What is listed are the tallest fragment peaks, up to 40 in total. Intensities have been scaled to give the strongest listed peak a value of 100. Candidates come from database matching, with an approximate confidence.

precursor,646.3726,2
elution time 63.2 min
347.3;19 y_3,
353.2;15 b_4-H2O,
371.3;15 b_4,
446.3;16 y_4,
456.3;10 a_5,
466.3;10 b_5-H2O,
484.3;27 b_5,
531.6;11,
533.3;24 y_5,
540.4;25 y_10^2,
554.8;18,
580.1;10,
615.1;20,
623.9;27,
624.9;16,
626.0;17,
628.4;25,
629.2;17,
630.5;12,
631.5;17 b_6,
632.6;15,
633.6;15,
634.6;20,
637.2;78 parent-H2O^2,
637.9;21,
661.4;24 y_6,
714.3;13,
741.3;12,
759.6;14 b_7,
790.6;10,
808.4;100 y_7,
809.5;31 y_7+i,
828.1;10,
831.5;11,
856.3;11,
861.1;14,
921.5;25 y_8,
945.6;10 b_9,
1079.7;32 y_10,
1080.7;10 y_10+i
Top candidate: VLSAIFQSVTAR
Certainty: 99%
Not ruled out: n/a
Modifications: none; Error: +0.8 ppm; Explained intensity: 61%; Bond coverage: 7 of 11; Neutral mass: 1290.731 Da; Order not fixed by the main ion series: V1-L2, S3-A4, T10-R12

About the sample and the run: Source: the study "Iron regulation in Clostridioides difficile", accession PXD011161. The sample was sourced from Clostridioides difficile 050-P50-2011. Conditions of this sample: material: cells (cytoplasmic proteome); genotype: wild type; treatment: low iron; dose: 0.2 µM iron; time: exponential growth phase; medium: Clostridium difficile minimal medium (CDMM). Peptides were produced with trypsin as the protease. Fragmentation by CID; spectra measured on LTQ Orbitrap Elite. MS2 resolution: low (0.5 m/z tolerance).